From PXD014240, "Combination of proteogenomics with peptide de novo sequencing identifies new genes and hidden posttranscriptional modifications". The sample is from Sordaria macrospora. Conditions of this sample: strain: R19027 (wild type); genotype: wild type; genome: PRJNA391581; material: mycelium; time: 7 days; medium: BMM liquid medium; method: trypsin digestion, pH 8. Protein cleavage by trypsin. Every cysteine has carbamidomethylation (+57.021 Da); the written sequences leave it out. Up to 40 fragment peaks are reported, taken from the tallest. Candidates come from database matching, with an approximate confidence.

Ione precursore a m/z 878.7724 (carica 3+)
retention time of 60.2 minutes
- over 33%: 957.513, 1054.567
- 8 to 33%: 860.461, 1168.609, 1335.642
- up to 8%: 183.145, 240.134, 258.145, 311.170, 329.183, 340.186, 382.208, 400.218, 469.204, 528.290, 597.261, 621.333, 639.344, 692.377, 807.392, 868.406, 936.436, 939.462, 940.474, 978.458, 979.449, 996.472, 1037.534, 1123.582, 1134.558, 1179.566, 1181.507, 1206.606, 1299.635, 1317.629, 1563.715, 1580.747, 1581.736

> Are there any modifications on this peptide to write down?
No, none to report.

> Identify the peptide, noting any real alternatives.
EKAAPAAGGDAGPLEMNPPPAFIQER (prob. 99%)

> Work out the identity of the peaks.
ion	m/z
y5	692.377
y6++	382.208
y7	860.461
y8	957.513
y9	1054.567
y10	1168.609
y11	1299.635
b2	258.145
b3	329.183
b4	400.218
b7	639.344
b10	868.406
b11	939.462
b12	996.472
b14	1206.606
b15	1335.642
b17	1580.747
b20++	936.436
y8-NH3	940.474
y9-NH3	1037.534
b2-H2O	240.134
b3-H2O	311.170
b7-H2O	621.333
b12-H2O	978.458
b12-NH3	979.449
b15-H2O	1317.629
b17-NH3	1563.715
PLE internal	340.186
PAAGGD internal	469.204

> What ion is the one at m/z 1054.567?
m/z: 1054.567 | Ion: y9 | Description: the last 9 residues (PPPAFIQER), charge 1+

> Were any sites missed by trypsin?
1, located after K2.

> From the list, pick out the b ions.
b2, b3, b4, b7, b10, b11, b12, b14, b15, b17 and b20.

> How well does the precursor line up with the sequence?
Using the theoretical m/z of 878.7709, one obtains an error of +1.7 ppm.